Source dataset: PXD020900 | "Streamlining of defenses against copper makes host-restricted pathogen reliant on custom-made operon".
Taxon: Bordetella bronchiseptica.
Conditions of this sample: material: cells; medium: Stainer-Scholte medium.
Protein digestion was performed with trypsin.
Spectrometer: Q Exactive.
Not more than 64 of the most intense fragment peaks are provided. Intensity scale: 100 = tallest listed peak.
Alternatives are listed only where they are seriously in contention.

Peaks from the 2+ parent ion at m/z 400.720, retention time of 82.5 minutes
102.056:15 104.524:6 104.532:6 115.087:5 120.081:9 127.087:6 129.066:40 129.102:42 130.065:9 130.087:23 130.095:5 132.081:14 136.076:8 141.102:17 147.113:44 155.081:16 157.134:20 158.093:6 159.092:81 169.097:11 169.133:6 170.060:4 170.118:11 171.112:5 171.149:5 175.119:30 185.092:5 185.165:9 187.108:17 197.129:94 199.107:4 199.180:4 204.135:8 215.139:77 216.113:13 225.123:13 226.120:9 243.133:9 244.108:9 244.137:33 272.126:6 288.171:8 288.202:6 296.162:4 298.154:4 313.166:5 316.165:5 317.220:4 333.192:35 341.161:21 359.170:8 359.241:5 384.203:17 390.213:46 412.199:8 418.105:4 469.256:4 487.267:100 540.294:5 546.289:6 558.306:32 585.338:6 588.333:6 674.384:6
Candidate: EIAPGWK (confidence 98%)
Modified residues: none
Matched intensity: 62%
Bond coverage: 5 of 6
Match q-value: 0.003
Neutral mass: 799.425 Da
Labelled peaks: 102.056 is a(1), 127.087 is internal-PG-CO, 129.102 is y(1)-H2O, 130.087 is y(1)-NH3, 141.102 is internal-AP-CO, 147.113 is y(1), 155.081 is internal-PG, 159.092 is imm W, 169.097 is internal-AP, 215.139 is a(2), 216.113 is internal-GW-CO, 225.123 is b(2)-H2O, 226.120 is internal-APG, 243.133 is b(2), 244.108 is internal-GW, 244.137 is y(4)^2+, 296.162 is b(3)-H2O, 316.165 is y(2)-NH3, 333.192 is y(2), 341.161 is internal-PGW, 390.213 is y(3), 412.199 is internal-APGW, 469.256 is y(4)-H2O, 487.267 is y(4), 558.306 is y(5)